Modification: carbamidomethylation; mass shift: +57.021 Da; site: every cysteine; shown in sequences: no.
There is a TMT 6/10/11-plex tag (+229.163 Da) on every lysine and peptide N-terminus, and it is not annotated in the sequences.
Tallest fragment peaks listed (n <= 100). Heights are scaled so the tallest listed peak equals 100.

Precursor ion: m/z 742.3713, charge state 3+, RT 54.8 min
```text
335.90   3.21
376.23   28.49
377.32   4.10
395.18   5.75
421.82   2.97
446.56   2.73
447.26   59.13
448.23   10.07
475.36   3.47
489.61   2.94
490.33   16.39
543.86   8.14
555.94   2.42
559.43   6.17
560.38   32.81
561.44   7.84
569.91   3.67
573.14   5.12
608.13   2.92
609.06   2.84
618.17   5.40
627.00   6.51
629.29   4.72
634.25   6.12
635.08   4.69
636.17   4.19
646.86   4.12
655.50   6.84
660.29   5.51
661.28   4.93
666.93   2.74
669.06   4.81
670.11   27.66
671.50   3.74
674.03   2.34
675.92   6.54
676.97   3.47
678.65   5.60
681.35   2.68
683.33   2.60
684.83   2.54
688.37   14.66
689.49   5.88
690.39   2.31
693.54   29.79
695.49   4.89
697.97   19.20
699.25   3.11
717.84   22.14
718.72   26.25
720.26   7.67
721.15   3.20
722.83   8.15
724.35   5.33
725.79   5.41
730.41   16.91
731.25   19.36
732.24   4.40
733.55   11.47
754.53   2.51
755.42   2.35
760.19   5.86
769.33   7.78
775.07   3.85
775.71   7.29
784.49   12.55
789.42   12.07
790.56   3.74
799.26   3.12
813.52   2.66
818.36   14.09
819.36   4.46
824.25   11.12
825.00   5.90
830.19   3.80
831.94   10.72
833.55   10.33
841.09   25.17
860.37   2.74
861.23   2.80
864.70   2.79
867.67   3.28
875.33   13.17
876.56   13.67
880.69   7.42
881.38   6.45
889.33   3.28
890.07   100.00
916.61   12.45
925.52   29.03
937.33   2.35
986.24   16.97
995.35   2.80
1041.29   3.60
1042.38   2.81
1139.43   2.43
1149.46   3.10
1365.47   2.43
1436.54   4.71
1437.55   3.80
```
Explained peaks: y1 = 376.23 | y1 isotope = 377.32 | y2 = 447.26 | y2 isotope = 448.23 | y8++ = 543.86 | y3 = 560.38 | y3 isotope = 561.44 | b11-H3PO4++ = 634.25 | b4 = 660.29 | b12-H3PO4++ = 670.11 | y10++ = 675.92 | y4 = 688.37 | y4 isotope = 689.49 | b12++ = 718.72 | b13-H3PO4++ = 720.26 | b5 = 731.25 | b5 isotope = 732.24 | b13++ = 769.33 | b14-H3PO4++ = 784.49 | y5 = 789.42 | y5 isotope = 790.56 | b6 = 818.36 | b6 isotope = 819.36 | b14-H2O++ = 824.25 | b14++ = 833.55 | b15-H3PO4++ = 841.09 | b7 = 875.33 | y15++ or b16-H3PO4++ = 876.56 | b15++ = 890.07 | b16-H2O++ = 916.61 | b16++ = 925.52 | b9 = 1139.43 | b11 = 1365.47 | b12 = 1436.54 | b12 isotope = 1437.55
First choice: EDVSASGPS(+79.97)PEATQLAK [0.98]
Modifications: phosphorylation on S9
Error: -4.9 ppm
Share of listed intensity explained: 60%
Cleavages seen: 11 of 16
From protein: Msx2-interacting protein (SPEN, Q96T58)
Position in protein: 2151-2167
Taxon: Homo sapiens
Observed mass: 2224.092 Da
Residues whose order the peaks leave open: E1-S4, P8-S9, P10-E11

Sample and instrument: The sample under study is from Homo sapiens. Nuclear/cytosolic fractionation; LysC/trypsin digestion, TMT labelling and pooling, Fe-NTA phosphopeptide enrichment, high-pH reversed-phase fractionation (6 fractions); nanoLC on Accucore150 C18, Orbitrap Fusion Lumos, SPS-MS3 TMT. The proteins underwent trypsin digestion. The measurements used Orbitrap Fusion Lumos as the mass spectrometer and CID for fragmentation. MS2 resolution: low (0.5 m/z tolerance).